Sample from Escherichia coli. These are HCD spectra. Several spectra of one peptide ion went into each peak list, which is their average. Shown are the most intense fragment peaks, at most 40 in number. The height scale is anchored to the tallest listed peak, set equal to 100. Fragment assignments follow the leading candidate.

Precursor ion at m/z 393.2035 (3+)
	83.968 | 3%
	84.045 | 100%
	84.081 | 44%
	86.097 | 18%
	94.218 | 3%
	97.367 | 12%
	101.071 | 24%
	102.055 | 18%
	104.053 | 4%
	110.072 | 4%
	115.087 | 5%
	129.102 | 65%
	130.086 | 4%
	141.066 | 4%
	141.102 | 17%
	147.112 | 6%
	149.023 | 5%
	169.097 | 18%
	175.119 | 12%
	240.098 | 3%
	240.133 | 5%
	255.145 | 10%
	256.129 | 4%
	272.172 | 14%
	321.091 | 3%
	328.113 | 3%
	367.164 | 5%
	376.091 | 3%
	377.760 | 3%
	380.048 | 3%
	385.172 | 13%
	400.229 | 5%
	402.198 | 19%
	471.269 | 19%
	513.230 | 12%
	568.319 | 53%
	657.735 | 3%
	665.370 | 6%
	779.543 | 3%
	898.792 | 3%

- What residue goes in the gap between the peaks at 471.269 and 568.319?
  Gap: 97.050 | Match: proline (P) | Residue mass: 97.053

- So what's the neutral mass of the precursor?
  M = (m/z − 1.00728) × 3 = 1176.589 Da.

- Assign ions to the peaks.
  {"84.045": "imm(E-18)", "101.071": "imm(Q)", "102.055": "imm(E)", "141.102": "a2", "169.097": "b2", "175.119": "y1", "255.145": "y2-17", "256.129": "b3", "272.172": "y2", "367.164": "b4-18", "385.172": "b4", "400.229": "y3", "471.269": "y4", "513.230": "b5", "568.319": "y5", "665.370": "y6"}

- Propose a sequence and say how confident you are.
  1) PASEQPPAQPR - 0.99

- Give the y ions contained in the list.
  y1, y2, y3, y4, y5 and y6.

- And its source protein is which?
  Methyl-accepting chemotaxis protein II (tar, P07017), residues 530 to 540.

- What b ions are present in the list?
  b2, b3, b4 and b5.

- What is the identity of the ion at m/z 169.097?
  At m/z 169.097: b2, corresponding to the first 2 residues (PA), charge 1+.